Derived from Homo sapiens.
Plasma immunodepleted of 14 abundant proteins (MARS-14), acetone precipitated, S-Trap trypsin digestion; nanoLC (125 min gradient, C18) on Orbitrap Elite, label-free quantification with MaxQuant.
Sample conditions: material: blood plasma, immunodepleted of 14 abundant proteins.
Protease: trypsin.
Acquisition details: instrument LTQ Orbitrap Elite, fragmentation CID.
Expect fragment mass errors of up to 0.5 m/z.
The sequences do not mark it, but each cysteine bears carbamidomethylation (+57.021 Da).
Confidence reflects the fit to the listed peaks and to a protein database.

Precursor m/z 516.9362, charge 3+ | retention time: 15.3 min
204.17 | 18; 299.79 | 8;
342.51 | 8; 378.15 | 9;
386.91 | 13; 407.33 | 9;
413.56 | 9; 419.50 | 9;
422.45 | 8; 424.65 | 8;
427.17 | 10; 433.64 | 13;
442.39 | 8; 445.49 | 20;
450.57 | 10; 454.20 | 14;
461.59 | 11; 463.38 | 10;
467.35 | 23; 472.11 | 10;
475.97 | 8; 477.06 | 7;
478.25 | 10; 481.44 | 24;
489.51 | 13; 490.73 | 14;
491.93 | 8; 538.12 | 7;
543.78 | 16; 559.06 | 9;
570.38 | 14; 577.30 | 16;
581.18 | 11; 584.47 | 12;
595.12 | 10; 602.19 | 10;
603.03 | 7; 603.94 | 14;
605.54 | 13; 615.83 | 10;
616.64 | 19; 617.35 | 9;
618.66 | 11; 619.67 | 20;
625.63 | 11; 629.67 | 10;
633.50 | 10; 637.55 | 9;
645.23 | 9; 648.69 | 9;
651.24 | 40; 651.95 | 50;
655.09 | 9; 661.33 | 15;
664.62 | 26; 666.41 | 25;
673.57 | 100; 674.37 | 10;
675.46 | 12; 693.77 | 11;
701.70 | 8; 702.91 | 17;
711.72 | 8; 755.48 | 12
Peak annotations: 204.17 y2; 559.06 y10²⁺; 570.38 b4; 755.48 b6; 442.39 b7²⁺; 673.57 b11²⁺; 666.41 y6 or b5-H2O
Putative peptide: FREHNAKFSLDGK [probable, 95%]
Modifications: none | Formula: C69H105N21O20 | Theoretical neutral mass: 1547.7845 Da | Bonds covered: 5 of 12 | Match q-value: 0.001 | From protein: Apolipoprotein B-100 (APOB, P04114) | Location: 1690-1702 | Organism: Homo sapiens | Observed mass: 1547.787 Da | Order not shown by the fragments: F1-E3, N5-A6, F8-D11, G12-K13